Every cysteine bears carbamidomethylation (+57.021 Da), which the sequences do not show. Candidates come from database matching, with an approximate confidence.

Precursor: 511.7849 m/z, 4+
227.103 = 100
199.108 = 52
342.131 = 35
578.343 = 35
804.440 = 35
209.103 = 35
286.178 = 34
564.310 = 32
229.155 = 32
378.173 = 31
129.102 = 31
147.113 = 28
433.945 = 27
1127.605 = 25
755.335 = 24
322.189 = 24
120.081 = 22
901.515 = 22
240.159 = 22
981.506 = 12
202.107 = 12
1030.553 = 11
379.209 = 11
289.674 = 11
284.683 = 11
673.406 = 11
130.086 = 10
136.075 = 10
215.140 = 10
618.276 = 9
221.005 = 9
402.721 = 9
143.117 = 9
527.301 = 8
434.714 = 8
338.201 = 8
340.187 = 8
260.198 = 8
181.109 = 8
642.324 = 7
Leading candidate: KAHGLAPEIPEDLYHLIK
Reliability: 99%
Calculated monoisotopic mass: 2043.1153 Da
Error: -2.4 ppm
Matched intensity: 45%
Cleavage: one end was not made by the enzyme
Residues the ladder does not order: K1-A6, D12-L13, Y14-L16
Labelled peaks: [(129.102, "y1-H2O"), (130.086, "y1-NH3"), (136.075, "imm Y"), (147.113, "y1"), (260.198, "y2"), (289.674, "b6++"), (338.201, "b7++"), (340.187, "PEI internal"), (342.131, "PED internal"), (379.209, "AHGL internal"), (402.721, "b8++"), (527.301, "LYHL internal"), (564.310, "y9++"), (578.343, "b6"), (618.276, "PEDLY internal"), (673.406, "y5"), (755.335, "PEDLYH internal"), (804.440, "b8"), (901.515, "y7"), (1030.553, "y8"), (1127.605, "y9")]

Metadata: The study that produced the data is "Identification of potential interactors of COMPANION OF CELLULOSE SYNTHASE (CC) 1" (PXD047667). The material is from Arabidopsis thaliana. Sample details: material: seedlings; time: 10 days growth; medium: liquid half-strength Murashige and Skoog with 1% sucrose; extract: microsomal fraction, anti-GFP immunoprecipitation. The proteins were cleaved with trypsin. Setup: Q Exactive HF, HCD.